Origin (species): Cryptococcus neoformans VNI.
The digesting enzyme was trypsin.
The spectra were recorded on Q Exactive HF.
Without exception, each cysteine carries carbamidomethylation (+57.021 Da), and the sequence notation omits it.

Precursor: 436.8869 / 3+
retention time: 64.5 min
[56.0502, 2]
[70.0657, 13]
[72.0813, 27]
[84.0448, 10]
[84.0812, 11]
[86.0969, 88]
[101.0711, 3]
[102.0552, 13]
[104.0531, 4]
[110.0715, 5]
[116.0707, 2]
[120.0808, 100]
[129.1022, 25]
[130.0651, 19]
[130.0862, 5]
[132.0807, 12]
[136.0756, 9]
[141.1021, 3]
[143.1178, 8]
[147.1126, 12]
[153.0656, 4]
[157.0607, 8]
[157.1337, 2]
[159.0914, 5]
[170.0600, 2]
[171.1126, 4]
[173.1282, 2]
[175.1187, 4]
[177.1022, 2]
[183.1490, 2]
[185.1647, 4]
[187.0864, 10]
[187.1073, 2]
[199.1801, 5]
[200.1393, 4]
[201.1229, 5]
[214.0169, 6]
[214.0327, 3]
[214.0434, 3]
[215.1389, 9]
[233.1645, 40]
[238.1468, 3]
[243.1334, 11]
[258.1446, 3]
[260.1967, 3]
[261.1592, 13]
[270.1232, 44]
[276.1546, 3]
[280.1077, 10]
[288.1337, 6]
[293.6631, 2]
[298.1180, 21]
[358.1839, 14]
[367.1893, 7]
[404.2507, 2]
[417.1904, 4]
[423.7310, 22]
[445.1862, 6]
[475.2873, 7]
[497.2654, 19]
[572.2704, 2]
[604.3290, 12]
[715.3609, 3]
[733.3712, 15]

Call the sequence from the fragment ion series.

The precursor sits at m/z 436.8869 with charge 3+, so the neutral mass is 1307.639 Da.

The y ions, taken from the C-terminus, build up from water plus a proton (19.018):
y1 147.1126: +128.0948 = K
y2 276.1546: +129.0420 = E
y3 404.2507: +128.0961 = K
y4 475.2873: +71.0366 = A
y5 604.3290: +129.0417 = E
y6 733.3712: +129.0422 = E
Spacing between the final y ion and MH+: 575.27 = an open gap

The steps fix (575.27 Da)EEAKEK, where a mass stands for residues that they leave open.

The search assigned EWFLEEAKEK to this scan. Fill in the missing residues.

575.27 Da is EWFL, whose residues add up to 575.274.
Total: 1307.640 Da calculated, 1307.639 Da from the precursor.

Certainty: 0.99
Peaks accounted for: 120.0808 immonium F; 86.0969 immonium L/I; 233.1645 FL-CO internal; 129.1022 y1-H2O; 423.7310 y7(2+); 298.1180 b2-H2O; 497.2654 y8(2+); 733.3712 y6; 358.1839 y6-H2O(2+); 102.0552 a1; 261.1592 FL internal; 147.1126 y1; 604.3290 y5; 84.0812 immonium K-NH3; 243.1334 LE internal; 84.0448 immonium E-H2O; 215.1389 LE-CO internal; 475.2873 y4; 367.1893 y6(2+); 445.1862 b3-H2O; 288.1337 a2; 130.0862 y1-NH3; 159.0914 immonium W; 200.1393 AK internal; 276.1546 y2; 258.1446 y2-H2O; 238.1468 y4(2+); 715.3609 y6-H2O; 404.2507 y3; 293.6631 y5-H2O(2+)